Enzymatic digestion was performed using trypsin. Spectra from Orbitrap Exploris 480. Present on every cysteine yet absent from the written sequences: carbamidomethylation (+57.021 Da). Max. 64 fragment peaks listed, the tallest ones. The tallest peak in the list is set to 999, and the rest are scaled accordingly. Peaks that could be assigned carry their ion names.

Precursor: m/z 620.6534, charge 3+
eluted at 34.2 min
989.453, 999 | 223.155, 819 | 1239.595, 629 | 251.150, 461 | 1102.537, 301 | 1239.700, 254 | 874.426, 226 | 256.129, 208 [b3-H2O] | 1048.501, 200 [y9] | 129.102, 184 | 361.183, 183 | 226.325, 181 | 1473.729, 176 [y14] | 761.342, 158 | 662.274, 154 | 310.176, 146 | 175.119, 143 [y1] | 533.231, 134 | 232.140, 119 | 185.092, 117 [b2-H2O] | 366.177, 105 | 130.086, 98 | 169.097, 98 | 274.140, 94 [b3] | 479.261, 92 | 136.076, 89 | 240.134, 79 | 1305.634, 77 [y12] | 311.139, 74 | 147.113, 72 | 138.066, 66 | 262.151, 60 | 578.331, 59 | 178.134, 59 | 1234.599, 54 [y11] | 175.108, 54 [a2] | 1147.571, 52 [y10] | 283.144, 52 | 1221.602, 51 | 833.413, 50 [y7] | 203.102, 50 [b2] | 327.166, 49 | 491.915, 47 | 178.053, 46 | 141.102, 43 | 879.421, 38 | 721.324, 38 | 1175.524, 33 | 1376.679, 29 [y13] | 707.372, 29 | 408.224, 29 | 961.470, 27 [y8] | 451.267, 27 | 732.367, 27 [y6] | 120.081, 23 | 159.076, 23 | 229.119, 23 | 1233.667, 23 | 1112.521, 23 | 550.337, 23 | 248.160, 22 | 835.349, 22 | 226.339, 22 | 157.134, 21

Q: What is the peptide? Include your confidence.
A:
#1 TTALPAASVSQTDENKAR [99%]

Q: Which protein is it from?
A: WASH complex subunit 2 (Washc2, Q80X08), residues 487 to 504; it is shared, with other genes numbering 2.

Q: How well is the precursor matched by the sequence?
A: We calculate m/z 620.6534, so the error is -0.1 ppm.

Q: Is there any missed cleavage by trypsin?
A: The enzyme failed to cut after K16, giving a count of 1.